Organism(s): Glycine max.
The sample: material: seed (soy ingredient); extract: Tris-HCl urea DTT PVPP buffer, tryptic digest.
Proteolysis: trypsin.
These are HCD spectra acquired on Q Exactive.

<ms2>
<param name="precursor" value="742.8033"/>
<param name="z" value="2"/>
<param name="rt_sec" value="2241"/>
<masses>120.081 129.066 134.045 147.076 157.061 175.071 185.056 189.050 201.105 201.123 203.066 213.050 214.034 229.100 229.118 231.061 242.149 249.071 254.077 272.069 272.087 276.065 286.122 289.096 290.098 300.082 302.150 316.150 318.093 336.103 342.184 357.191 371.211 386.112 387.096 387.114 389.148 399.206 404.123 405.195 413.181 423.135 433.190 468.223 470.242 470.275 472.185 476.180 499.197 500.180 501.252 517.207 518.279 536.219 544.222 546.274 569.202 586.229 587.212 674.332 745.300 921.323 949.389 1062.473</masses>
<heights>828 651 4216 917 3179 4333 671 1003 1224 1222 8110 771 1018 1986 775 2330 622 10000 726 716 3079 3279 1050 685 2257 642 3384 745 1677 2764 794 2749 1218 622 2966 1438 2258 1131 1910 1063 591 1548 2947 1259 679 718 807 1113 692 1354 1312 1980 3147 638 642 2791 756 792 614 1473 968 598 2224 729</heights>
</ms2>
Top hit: FGPMIQC[Carbamidomethyl]DLSSDD [secure, 99%]
Modifications: carbamidomethylation on C7
Calculated mass: 1483.5959 Da
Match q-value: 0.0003
Residues whose order the peaks leave open: F1-P3, C7-D8
Annotated peaks:
mz,ion
249.071,y2
134.045,y1
302.150,b3
518.279,a5
272.087,int(SSD-18)
433.190,b4
546.274,b5
336.103,y3
231.061,y2-18
389.148,int(C[Carbamidomethyl]DL)
290.098,int(SSD)
949.389,b8
517.207,int(IQC[Carbamidomethyl]D)
404.123,int(QC[Carbamidomethyl]D)
318.093,y3-18
423.135,y4
674.332,b6
399.206,int(GPMI)
476.180,int(C[Carbamidomethyl]DLS)
405.195,a4
286.122,int(GPM)
745.300,int(PMIQC[Carbamidomethyl]D)
120.081,Imm-F
342.184,int(PMI)
316.150,int(DLS)
1062.473,b9
470.242,int(PMIQ)
536.219,y5
921.323,y8-18